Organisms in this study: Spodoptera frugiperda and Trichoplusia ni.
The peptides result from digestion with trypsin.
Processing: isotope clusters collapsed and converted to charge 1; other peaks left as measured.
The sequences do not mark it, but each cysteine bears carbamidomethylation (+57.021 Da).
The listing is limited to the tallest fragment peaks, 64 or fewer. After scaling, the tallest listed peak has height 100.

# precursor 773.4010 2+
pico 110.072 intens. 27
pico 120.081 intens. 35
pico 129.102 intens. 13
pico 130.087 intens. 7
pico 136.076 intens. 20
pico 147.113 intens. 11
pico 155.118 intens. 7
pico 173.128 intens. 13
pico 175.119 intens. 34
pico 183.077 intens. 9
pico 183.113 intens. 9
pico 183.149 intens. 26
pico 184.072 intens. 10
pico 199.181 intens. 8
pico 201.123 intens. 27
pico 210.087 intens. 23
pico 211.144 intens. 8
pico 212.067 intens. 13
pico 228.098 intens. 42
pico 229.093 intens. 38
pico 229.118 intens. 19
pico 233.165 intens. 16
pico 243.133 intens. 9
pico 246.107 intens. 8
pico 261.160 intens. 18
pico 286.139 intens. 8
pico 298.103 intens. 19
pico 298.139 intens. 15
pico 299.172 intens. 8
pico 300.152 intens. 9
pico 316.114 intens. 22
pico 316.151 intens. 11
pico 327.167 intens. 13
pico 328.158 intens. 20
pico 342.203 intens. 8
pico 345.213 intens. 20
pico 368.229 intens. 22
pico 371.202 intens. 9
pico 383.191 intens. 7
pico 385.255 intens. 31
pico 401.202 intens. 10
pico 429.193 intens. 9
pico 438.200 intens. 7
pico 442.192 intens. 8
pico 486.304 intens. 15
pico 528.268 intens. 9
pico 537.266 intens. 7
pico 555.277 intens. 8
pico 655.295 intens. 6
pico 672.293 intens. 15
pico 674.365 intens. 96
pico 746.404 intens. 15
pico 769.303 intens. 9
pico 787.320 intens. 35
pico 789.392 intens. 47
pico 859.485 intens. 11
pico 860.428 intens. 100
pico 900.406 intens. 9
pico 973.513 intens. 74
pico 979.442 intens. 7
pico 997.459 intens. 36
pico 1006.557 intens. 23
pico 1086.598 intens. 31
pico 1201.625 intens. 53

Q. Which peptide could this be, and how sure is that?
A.
  GSTVDLLADGMTPLR | very strong

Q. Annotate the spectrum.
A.
173.128 → internal TV-28
175.119 → y1
183.113 → internal TV-18
183.149 → internal PL-28
201.123 → internal TV
211.144 → internal PL
228.098 → b3-18
229.118 → internal DL
246.107 → b3
298.139 → internal TVD-18
300.152 → internal LAD
316.151 → internal TVD
327.167 → b4-18
342.203 → internal DLL
368.229 → y3-17
385.255 → y3
442.192 → b5-18
486.304 → y4
555.277 → b6-18
674.365 → y6
789.392 → y7
860.428 → y8
973.513 → y9
1086.598 → y10
1201.625 → y11

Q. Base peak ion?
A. For m/z 860.428, the assignment is y8: the last 8 residues (ADGMTPLR), charge 1+.

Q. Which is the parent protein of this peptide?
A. Uncharacterized protein LOC118280388 (LOC118280388, A0A9R0E2Q2, Spodoptera frugiperda), residues 374 to 388 (not unique: other genes encoding it, 1).

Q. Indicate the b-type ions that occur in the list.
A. b3.

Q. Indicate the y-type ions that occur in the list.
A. y1, y3, y4, y6, y7, y8, y9, y10 and y11.